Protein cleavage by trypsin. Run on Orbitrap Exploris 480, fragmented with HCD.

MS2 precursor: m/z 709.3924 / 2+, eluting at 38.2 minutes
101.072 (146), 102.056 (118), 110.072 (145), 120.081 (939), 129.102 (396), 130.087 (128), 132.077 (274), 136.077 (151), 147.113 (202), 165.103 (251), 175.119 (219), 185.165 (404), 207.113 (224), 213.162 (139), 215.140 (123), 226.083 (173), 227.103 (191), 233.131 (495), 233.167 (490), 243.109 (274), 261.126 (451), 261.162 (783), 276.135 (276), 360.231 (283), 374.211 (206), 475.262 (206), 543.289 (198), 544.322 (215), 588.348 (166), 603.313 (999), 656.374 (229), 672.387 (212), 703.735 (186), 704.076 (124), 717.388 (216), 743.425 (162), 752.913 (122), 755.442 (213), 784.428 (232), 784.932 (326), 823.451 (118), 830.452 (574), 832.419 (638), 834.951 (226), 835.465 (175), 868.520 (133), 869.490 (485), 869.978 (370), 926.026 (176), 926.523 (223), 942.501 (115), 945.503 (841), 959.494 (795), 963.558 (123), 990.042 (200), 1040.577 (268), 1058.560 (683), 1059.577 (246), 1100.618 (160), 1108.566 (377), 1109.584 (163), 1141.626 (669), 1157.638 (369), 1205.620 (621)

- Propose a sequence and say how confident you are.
    VIPYLDELTAGAR (secure)

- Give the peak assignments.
  175.119 y1, 475.262 y5, 588.348 y6, 717.388 y7, 832.419 y8, 945.503 y9, 1108.566 y10, 1205.620 y11, 603.313 y11(2+), 213.162 b2, 185.165 a2, 374.211 internal IPY, 102.056 imm. E, 136.077 imm. Y

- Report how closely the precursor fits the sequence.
  Calculated m/z: 709.3879; error: +6.3 ppm.

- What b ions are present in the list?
  b2.

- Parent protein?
  Shikimate dehydrogenase (NADP(+)) (aroE, A0A1M6GF23, Desulfofundulus thermosubterraneus), residues 76 to 88.